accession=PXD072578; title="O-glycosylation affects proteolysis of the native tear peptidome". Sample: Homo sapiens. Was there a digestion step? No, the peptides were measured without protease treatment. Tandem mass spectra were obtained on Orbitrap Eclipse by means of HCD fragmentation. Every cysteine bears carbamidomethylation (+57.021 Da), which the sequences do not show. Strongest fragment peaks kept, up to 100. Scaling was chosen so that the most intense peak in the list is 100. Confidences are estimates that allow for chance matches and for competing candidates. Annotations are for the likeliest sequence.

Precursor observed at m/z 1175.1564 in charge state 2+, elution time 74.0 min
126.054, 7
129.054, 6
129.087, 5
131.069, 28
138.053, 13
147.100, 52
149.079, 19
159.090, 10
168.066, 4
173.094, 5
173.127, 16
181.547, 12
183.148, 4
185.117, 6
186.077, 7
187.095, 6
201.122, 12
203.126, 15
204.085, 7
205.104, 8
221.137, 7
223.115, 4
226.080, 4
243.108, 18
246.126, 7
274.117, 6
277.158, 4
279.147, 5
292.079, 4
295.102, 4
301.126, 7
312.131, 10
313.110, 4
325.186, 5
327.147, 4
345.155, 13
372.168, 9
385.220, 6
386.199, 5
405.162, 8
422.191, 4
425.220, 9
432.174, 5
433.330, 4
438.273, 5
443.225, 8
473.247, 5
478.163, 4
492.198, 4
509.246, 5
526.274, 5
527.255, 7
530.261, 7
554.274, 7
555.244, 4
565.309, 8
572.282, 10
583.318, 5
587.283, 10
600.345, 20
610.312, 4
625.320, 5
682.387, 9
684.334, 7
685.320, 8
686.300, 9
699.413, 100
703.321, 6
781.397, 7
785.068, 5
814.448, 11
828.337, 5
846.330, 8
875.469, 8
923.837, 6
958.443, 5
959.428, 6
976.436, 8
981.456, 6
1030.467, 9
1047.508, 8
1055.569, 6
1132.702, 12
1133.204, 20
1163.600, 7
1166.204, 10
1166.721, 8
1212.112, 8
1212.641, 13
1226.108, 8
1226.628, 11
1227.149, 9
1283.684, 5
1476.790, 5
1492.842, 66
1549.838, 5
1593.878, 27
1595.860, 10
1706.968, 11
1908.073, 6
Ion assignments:
y6: 699.413
y7: 814.448
y9: 1055.569
y13: 1492.842
y14: 1593.878
y15: 1706.968
b2: 201.122
b4: 443.225
b5: 530.261
y3-NH3: 385.220
y6-NH3: 682.387
b4-H2O: 425.220
b6-H2O: 625.320
a2: 173.127
internal-PLN: 325.186
internal-PLNL: 438.273
Interpretation: TVNQSLLTPLNLQIDPSIQRV 90%
PTMs: none
Precursor mass error: -3.5 ppm
Intensity explained: 30%
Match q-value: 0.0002
Protein match: Keratin, type II cytoskeletal 5 (KRT5, P13647)
Protein positions: 144-164
Organism: Homo sapiens